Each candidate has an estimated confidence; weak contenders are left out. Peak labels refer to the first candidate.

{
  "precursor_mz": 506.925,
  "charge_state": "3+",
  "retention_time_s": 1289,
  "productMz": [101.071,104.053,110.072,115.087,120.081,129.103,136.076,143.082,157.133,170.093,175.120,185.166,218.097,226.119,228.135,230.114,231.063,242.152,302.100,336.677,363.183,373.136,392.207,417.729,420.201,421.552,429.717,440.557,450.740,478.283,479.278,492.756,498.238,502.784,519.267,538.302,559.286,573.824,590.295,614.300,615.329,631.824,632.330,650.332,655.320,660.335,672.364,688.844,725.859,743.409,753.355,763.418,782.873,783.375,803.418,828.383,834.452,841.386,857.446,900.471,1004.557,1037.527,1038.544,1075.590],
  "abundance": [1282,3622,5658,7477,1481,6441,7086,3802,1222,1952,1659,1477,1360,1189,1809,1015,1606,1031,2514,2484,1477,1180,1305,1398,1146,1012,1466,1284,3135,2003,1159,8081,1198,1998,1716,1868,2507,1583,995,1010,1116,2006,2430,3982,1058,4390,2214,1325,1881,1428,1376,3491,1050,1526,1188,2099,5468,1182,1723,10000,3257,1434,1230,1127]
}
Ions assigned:
y1	175.120
y5	650.332
y6	763.418
y7	834.452
y7^2+	417.729
y9	1004.557
y9^2+	502.784
y10	1075.590
y10^2+	538.302
y11^2+	573.824
y13^2+	688.844
b2	143.082
b4	373.136
a2	115.087
a3	230.114
internal AGL	242.152
internal ADD	302.100
imm(M)	104.053
Potential peptides: {"AADDAAGLAISEKMR": 0.99}
Bond coverage: 8 of 14 | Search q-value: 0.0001 | From protein: Flagellin (GFC01_04115, A0A6N7INB4) | Protein positions: 39-53 | Residues the ladder does not order: G7-L8, S11-M14
Probable second peptide in the scan: MKTQTYVLNMGPQHPSTHGVFR (5+, m/z 506.66): b5 590.295, y7 803.418, y8 900.471, y9 1037.527

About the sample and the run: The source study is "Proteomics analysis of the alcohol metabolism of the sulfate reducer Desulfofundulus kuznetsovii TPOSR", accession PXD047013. Origin (species): Desulfofundulus sp. TPOSR. Conditions of this sample: strain: TPOSR (DSM 110707); genome: GCF_011393055.1; material: cells; treatment: lactate (20 mM) as electron donor; time: mid-exponential phase. Protease for the digest: trypsin. Instrument used: Orbitrap Exploris 480. Fragmentation used: HCD.